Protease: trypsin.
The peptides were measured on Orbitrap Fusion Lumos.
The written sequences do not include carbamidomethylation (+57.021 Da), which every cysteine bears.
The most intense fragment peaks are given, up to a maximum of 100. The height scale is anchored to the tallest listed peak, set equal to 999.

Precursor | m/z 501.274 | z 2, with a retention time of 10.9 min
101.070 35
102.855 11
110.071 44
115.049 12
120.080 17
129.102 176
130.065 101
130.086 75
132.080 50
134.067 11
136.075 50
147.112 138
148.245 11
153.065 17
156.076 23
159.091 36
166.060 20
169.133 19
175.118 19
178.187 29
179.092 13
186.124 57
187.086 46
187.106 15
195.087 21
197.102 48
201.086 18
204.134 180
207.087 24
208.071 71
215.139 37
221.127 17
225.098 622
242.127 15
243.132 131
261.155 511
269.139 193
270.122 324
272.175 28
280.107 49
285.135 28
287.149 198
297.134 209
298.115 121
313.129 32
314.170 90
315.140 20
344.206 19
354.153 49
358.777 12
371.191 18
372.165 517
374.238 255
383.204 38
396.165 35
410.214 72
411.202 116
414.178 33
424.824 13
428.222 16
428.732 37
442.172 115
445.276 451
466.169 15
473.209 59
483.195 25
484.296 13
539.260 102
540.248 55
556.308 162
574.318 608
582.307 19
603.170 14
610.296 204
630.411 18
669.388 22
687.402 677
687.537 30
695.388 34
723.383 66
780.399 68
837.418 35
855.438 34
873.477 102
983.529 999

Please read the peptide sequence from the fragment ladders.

The precursor ion (m/z 501.274, charge 2+) has a neutral mass of 1000.533 Da.

y-ion series, C-terminus onward, starting at 19.018 (water plus a proton):
y1 147.112: +128.094 = K
y2 204.134: +57.022 = G
y3 261.155: +57.021 = G
y4 374.238: +113.083 = L/I
y5 445.276: +71.038 = A
y6 574.318: +129.042 = E
y7 687.402: +113.084 = L/I
y8 873.477: +186.075 = W
Difference between MH+ and the last y ion: 128.06 = Q

We match the spectrum to QWLEALGGK, calculated mass 1000.534 Da. The masses do not tell L from I, so that choice is not read from the ladders.

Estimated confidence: 99%
Annotation:
  101.070 a1
  115.049 internal-GG
  129.102 y1-H2O
  130.086 y1-NH3
  147.112 y1
  159.091 imm W
  186.124 y2-H2O
  187.106 y2-NH3
  201.086 internal-EA
  204.134 y2
  215.139 internal-LE-CO
  243.132 internal-LE
  261.155 y3
  287.149 a2
  297.134 b2-H2O
  298.115 b2-NH3
  314.170 internal-LEA
  344.206 y7++
  371.191 internal-EALG
  374.238 y4
  410.214 b3-H2O
  411.202 b3-NH3
  428.732 y8-NH3++
  445.276 y5
  539.260 b4-H2O
  540.248 b4-NH3
  556.308 y6-H2O
  574.318 y6
  610.296 b5-H2O
  669.388 y7-H2O
  687.402 y7
  723.383 b6-H2O
  780.399 b7-H2O
  837.418 b8-H2O
  855.438 b8
  873.477 y8